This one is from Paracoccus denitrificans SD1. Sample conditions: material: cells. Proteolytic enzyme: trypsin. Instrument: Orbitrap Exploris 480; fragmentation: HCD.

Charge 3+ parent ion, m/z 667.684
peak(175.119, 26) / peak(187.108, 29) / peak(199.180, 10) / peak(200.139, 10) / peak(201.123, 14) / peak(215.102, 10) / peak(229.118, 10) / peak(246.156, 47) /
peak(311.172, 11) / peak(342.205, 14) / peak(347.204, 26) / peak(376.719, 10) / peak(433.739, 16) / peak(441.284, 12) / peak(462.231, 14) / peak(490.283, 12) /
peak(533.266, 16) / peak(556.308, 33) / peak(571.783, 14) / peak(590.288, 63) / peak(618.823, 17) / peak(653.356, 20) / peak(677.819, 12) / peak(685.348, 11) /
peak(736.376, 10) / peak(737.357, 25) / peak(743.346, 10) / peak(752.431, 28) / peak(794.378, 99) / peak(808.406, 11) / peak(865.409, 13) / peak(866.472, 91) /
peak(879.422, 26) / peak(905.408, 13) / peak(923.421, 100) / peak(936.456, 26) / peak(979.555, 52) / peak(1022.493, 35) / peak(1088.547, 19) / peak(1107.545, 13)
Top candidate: KNVVDPVNIVEGFGADTAR 0.99
Modifications: none; Calculated mass: 2000.0327 Da; Backbone bonds with an ion: 15 of 18; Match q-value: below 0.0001; Protein match: Leucine--tRNA ligase (leuS, A1B5Q5); Organism: Paracoccus denitrificans; Precursor neutral mass: 2000.030 Da
Ion assignments: 923.421 is y9 | 794.378 is y8 | 866.472 is b8 | 590.288 is y6 | 979.555 is b9 | 246.156 is y2 | 1022.493 is y10 | 556.308 is b5 | 187.108 is VD-CO internal | 752.431 is b7 | 175.119 is y1 | 347.204 is y3 | 737.357 is y7 | 653.356 is b6 | 533.266 is y5 | 433.739 is b8²⁺ | 342.205 is IVE internal | 462.231 is y4 | 201.123 is VE-CO internal | 905.408 is y9-H2O | 490.283 is b9²⁺ | 441.284 is b4 | 311.172 is PVN internal | 215.102 is VD internal | 376.719 is b7²⁺ | 229.118 is VE internal